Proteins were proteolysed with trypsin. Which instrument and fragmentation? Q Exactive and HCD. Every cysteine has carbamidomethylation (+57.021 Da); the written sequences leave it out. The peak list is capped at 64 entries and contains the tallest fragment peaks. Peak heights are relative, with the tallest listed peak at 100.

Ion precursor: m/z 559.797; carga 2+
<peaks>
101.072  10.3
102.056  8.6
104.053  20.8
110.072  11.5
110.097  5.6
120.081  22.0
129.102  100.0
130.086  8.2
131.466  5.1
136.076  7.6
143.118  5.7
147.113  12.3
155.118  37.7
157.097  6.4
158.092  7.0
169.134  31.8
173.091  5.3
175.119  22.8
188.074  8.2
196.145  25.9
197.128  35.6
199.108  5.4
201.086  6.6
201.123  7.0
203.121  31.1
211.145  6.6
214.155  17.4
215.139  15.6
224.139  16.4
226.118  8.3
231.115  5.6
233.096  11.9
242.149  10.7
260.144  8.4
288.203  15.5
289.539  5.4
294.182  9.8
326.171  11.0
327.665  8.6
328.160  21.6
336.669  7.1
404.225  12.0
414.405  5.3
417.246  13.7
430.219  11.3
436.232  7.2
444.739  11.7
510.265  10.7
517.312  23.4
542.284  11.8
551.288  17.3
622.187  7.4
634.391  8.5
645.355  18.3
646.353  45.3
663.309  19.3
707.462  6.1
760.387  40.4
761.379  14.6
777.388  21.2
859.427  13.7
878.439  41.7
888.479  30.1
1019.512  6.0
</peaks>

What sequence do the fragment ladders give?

Neutral mass 1117.579 Da (precursor m/z 559.797, 2+).

y ions in order from the C-terminus, measured from water plus a proton (19.018):
y1 175.119: +156.101 = R
y2 288.203: +113.084 = L/I
y3 417.246: +129.043 = E
y5 645.355: +228.109 = a gap that fits D + L/I, or E + V, or M + P (order open)
y6 760.387: +115.032 = D
y7 888.479: +128.092 = K
y8 1019.512: +131.033 = M
MH+ minus the last y ion: 99.07 = V

These steps get as far as VMKD{228.109}ELR, leaving the gaps open. Each L may be isoleucine.

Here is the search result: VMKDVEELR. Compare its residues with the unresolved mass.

VE weighs 228.111, for the gap of 228.109.
The whole peptide comes to 1117.580 Da, against 1117.579 measured.

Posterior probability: 99%
Peak assignments: 102.056 imm. E, 104.053 imm. M, 158.092 y1-NH3, 175.119 y1, 203.121 a2, 231.115 b2, 288.203 y2, 417.246 y3, 436.232 y7-NH3²⁺, 444.739 y7²⁺, 510.265 y8²⁺, 551.288 p-NH3²⁺, 645.355 y5, 760.387 y6, 888.479 y7, 1019.512 y8